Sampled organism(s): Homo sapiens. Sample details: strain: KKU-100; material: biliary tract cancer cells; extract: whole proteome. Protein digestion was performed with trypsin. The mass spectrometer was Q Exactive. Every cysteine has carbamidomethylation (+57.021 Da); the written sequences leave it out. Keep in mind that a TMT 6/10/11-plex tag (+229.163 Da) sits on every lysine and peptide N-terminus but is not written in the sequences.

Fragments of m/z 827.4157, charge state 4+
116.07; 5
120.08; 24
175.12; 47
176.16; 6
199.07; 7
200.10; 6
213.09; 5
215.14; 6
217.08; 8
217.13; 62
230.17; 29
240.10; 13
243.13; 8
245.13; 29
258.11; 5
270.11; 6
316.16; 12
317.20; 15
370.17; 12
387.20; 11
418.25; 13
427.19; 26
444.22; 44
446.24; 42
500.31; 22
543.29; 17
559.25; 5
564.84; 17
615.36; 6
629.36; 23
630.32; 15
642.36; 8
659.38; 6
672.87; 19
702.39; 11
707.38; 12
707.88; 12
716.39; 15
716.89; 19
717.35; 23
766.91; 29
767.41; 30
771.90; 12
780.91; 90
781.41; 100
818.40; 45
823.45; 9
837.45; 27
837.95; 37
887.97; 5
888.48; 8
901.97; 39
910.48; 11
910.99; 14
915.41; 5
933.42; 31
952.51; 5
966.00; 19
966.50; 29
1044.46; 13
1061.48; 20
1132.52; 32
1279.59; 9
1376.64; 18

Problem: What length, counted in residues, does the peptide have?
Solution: 26 residues in total.

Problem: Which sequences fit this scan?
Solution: SEPVKEESSELEQPFAQDTSSVGPDR - secure

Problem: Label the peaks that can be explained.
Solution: {"y1": 175.12, "y3": 387.20, "y4": 444.22, "y6": 630.32, "y7": 717.35, "y8": 818.40, "y9": 933.42, "y10": 1061.48, "y11": 1132.52, "y12": 1279.59, "y13": 1376.64, "b1": 317.20, "b2": 446.24, "b4": 642.36, "b5^2": 500.31, "b6^2": 564.84, "b7^2": 629.36, "b8^2": 672.87, "b9^2": 716.39, "b10^2": 780.91, "b11^2": 837.45, "b12^2": 901.97, "b13^2": 966.00, "y3-NH3": 370.17, "y4-NH3": 427.19, "y9-H2O": 915.41, "y10-NH3": 1044.46, "b9-H2O^2": 707.38, "b10-H2O^2": 771.90, "a2": 418.25, "ES-H2O internal": 199.07, "AQ internal": 200.10, "PD internal": 213.09, "EL-CO internal": 215.14, "ES internal": 217.08, "PF-CO internal": 217.13, "EQ-H2O internal": 240.10, "EL internal": 243.13, "PF internal": 245.13, "EQ internal": 258.11, "GPD internal": 270.11, "PFA internal": 316.16, "PFAQD internal": 559.25, "imm F": 120.08, "cleaved tag": 230.17, "b9-H2O^2 M+1": 707.88, "b9^2 M+1": 716.89, "b10^2 M+1": 781.41, "b11^2 M+1": 837.95, "b13^2 M+1": 966.50}

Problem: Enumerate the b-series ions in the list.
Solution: b1, b2, b4, b5, b6, b7, b8, b9, b10, b11, b12 and b13.

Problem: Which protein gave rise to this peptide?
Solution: Scaffold attachment factor B1 (SAFB, Q15424), residues 227 to 252; it is shared, with other genes numbering 1.

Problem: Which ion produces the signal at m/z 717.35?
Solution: The identity of the m/z 717.35 peak is y7: the last 7 residues (SSVGPDR), charge 1+.

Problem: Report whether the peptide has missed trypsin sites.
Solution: Yes, 1; the enzyme did not cut after K5.